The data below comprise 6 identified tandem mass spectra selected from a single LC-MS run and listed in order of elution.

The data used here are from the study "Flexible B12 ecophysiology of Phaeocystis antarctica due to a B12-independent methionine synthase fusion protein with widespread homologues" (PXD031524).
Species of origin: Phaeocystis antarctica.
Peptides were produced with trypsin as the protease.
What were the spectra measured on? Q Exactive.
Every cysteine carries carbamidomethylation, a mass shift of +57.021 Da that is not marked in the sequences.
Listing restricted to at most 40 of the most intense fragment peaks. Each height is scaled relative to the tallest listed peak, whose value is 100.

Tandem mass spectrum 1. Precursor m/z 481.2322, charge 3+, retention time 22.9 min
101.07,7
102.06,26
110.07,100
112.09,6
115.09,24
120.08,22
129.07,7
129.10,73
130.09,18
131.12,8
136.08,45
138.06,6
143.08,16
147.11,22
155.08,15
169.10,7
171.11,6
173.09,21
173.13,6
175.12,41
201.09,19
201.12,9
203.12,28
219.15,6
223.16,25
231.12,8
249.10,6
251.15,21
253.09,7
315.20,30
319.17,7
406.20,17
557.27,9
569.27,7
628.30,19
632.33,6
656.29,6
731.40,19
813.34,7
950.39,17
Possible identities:
1) LQHIHDEYSSGR (prob. 99%)
Theoretical neutral mass: 1440.6746 Da | Observed mass: 1440.675 Da
Ion assignments:
110.07 → immonium H
136.08 → immonium Y
175.12 → y1
102.06 → immonium E
406.20 → y4
950.39 → y8
101.07 → immonium Q
569.27 → y5
319.17 → y3
813.34 → y7
656.29 → y11-NH3++
112.09 → immonium R-NH3

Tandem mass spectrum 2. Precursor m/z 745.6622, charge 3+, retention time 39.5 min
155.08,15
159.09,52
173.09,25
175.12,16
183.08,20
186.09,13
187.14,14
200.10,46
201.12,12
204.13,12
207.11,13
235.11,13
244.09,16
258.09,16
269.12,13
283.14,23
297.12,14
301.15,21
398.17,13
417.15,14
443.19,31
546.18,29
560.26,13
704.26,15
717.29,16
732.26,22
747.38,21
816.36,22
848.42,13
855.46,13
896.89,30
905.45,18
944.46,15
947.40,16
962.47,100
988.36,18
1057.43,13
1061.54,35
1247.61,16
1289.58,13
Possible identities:
1) AGANEPCCQWVGGTGSGHYVK (prob. 90%)
Theoretical neutral mass: 2233.9633 Da | Observed mass: 2233.965 Da
Ion assignments:
962.47 → y10
159.09 → immonium W
200.10 → b3
1061.54 → y11
443.19 → b5
896.89 → y16++
546.18 → internal-PCCQ
732.26 → internal-PCCQW
747.38 → y7
905.45 → y9
988.36 → b9
244.09 → internal-NE
1247.61 → y12
258.09 → internal-PC
944.46 → y10-H2O
297.12 → b4-NH3
186.09 → internal-AN

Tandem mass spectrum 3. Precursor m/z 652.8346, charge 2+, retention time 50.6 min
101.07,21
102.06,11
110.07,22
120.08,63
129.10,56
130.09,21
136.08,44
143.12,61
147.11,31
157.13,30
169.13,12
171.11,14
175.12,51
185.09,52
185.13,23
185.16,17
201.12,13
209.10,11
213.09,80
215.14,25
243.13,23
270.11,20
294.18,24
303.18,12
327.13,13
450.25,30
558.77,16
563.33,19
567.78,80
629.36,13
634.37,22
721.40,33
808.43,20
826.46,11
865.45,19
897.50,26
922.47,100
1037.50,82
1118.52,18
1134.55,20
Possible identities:
1) GLPDGGSSAIFQR (prob. 99%)
Theoretical neutral mass: 1303.6521 Da | Observed mass: 1303.655 Da
Ion assignments:
922.47 → y9
1037.50 → y10
213.09 → internal-PD
567.78 → y11++
120.08 → immonium F
143.12 → a2
185.09 → internal-PD-CO
175.12 → y1
721.40 → y6
450.25 → y3
157.13 → internal-AI-CO
185.13 → internal-AI
634.37 → y5
101.07 → immonium Q
808.43 → y7
1134.55 → y11
270.11 → internal-PDG
865.45 → y8
563.33 → y4
558.77 → y11-H2O++
171.11 → b2
327.13 → internal-PDGG
303.18 → y2

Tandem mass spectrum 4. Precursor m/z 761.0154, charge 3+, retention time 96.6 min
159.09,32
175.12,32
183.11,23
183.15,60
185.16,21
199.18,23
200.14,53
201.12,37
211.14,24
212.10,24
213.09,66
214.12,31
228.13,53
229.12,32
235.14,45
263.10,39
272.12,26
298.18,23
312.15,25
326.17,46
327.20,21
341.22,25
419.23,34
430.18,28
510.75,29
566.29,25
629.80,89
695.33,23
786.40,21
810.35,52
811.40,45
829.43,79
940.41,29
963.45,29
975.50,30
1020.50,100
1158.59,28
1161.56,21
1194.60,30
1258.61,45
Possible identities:
1) CSGGEWTVVDGLPIDEFSQGK (prob. 90%)
Theoretical neutral mass: 2280.0369 Da | Observed mass: 2280.024 Da
Ion assignments:
1020.50 → y9
810.35 → y7
419.23 → y4
159.09 → immonium W
510.75 → y9++
566.29 → y5
695.33 → y6

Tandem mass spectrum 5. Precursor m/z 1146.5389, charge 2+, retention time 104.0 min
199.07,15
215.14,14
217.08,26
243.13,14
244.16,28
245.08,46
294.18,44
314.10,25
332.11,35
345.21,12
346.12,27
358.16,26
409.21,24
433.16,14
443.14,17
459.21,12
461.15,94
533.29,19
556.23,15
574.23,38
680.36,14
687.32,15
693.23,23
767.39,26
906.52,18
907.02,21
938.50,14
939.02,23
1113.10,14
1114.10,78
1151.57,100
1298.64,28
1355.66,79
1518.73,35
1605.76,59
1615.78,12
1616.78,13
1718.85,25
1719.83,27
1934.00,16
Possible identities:
1) DTDEILSYGFPTWSFSTTPK (prob. 99%)
Theoretical neutral mass: 2291.0634 Da | Observed mass: 2291.063 Da
Ion assignments:
1151.57 → y10
461.15 → b4
1355.66 → y12
1605.76 → y14
245.08 → internal-DE
574.23 → b5
332.11 → b3
1518.73 → y13
1298.64 → y11
244.16 → y2
346.12 → internal-TDE
217.08 → b2
358.16 → internal-DEI
767.39 → y7
314.10 → b3-H2O
1718.85 → y15
533.29 → y5
443.14 → b4-H2O
687.32 → b6
556.23 → b5-H2O
199.07 → b2-H2O
433.16 → a4
243.13 → internal-EI
215.14 → internal-EI-CO
680.36 → y6
459.21 → internal-TDEI
345.21 → y3

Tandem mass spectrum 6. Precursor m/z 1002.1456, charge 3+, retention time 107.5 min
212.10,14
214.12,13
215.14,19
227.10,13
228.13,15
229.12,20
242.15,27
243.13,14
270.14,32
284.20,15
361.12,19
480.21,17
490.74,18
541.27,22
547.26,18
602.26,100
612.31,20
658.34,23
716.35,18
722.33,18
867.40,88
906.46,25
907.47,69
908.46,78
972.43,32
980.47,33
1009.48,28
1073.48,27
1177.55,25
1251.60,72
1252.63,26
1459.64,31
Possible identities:
1) LGACEAPPAITSTYLGESLTSYLEDAM[Oxidation]K (prob. 90%)
Theoretical neutral mass: 3003.4093 Da | Observed mass: 3003.415 Da
Ion assignments:
602.26 → b6
867.40 → b9
1251.60 → b13-H2O
980.47 → b10
972.43 → y8
1459.64 → y13
1009.48 → y9-CH4SO
1073.48 → y9
242.15 → b3
658.34 → y6-CH4SO
361.12 → internal-ACE
215.14 → internal-IT
722.33 → y6
480.21 → y4
243.13 → internal-LE